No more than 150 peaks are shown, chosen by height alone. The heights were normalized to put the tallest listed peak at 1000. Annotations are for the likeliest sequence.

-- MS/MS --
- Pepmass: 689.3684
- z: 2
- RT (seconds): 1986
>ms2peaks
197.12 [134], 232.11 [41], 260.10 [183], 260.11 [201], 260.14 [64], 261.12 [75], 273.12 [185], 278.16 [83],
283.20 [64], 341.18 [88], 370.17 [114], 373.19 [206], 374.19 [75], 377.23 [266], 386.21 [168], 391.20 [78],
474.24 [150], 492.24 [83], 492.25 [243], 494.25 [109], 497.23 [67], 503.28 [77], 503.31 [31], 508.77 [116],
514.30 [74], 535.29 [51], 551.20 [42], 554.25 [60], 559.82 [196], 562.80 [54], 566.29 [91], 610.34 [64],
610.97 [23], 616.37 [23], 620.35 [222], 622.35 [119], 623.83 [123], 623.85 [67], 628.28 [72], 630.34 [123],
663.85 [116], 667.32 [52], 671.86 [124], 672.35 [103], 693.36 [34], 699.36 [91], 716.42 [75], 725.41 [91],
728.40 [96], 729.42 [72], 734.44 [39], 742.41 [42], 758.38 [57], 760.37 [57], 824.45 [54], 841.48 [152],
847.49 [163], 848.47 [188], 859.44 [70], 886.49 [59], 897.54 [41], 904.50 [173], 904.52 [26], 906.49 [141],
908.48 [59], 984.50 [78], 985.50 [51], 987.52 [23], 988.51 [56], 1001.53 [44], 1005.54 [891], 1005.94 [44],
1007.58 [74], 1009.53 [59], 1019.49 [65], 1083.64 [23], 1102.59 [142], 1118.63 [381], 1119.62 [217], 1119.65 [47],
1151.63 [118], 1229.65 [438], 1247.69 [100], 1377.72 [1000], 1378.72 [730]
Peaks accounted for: 278.16 = y2 +MK, 377.23 = y3 +V, 492.25 = y4 +D, 620.35 = y5 +K, 847.49 = y7 +NL, 904.50 = y8 +G, 1005.54 = y9 +T, 503.28 = y9(2+), 1118.63 = y10 +I, 559.82 = y10(2+), 623.85 = y11(2+) +Q, 260.11 = b2 +MQ, 373.19 = b3 +I, 474.24 = b4 +T, 758.38 = b7 +GNL, 886.49 = b8 +K, 1001.53 = b9 +D, 716.42 = y6-17, 987.52 = y9-18, 988.51 = y9-17, 1229.65 = y11-17, 628.28 = b6-17, 984.50 = b9-17, 273.12 = int TGN, 386.21 = int ITGN, 374.19 = b3 13C
Top hit: MQITGNLKDVMK, probability 0.99
Formula: C58H104N16O18S2
Calculated monoisotopic mass: 1376.7156 Da
Source protein: Lon protease (lon, B8GX12)
Location: 619-630
Species: Caulobacter vibrioides
Order not fixed by the main ion series: N6-L7, M11-K12

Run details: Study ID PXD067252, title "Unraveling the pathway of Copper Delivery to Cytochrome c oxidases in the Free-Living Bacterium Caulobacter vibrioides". Sample organism: Caulobacter vibrioides NA1000. Conditions of this sample: strain: NA1000; material: whole cells. Proteins were cut into peptides with trypsin. Measured on timsTOF Pro.